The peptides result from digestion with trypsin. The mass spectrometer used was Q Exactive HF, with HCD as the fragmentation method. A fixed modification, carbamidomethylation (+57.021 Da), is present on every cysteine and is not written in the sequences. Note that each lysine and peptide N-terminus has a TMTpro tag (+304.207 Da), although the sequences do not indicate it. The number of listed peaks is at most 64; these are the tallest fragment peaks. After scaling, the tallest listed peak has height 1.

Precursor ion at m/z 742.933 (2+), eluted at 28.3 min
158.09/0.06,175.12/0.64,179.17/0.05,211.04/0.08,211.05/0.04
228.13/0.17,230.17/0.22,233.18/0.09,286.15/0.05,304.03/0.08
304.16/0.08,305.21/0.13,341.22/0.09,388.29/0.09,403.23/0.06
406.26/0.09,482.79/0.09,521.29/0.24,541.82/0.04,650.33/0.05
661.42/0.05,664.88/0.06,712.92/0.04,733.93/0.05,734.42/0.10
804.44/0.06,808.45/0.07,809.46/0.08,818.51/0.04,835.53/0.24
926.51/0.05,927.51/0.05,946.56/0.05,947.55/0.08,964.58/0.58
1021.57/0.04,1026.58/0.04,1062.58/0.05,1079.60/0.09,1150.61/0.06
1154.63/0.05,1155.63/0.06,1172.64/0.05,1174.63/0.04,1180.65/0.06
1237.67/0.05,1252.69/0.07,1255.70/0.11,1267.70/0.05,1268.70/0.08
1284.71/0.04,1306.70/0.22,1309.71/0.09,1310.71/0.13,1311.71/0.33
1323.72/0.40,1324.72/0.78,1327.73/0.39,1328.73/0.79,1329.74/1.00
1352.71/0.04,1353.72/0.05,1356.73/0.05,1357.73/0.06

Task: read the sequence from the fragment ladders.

A neutral mass of 1483.851 Da follows from the precursor at m/z 742.933 with charge 2+.

With water plus a proton (19.018) as the starting point, the y ladder from the C-terminus reads:
y1 175.12: +156.10 = R
y2 304.16: +129.04 = E
y3 403.23: +99.07 = V
y4 835.53: +432.30 = K(+304.21)
y5 964.58: +129.05 = E
y6 1079.60: +115.02 = D
The gap from the last y ion to the whole peptide (MH+) is 405.26, which corresponds to T with the terminal +304.21

b ladder as read from the N-terminus, with a proton (1.007) as the base:
b1 406.26: +405.25 = T with the terminal +304.21
b2 521.29: +115.03 = D
b3 650.33: +129.04 = E

TDEKVER, calculated mass 1483.849 Da, is the peptide that was matched.

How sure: 0.99
Ion assignments: y1 at 175.12, y2 at 304.16, y3 at 403.23, y4 at 835.53, y5 at 964.58, y5^2 at 482.79, y6 at 1079.60, b1 at 406.26, b2 at 521.29, b3 at 650.33, b4^2 at 541.82, y1-17 at 158.09, y2-18 at 286.15, y4-17 at 818.51, y5-18 at 946.56, y5-17 at 947.55, y6-17 at 1062.58, prec-18^2 at 733.93, prec-17^2 at 734.42, internal-EKV at 661.42, whole tag at 305.21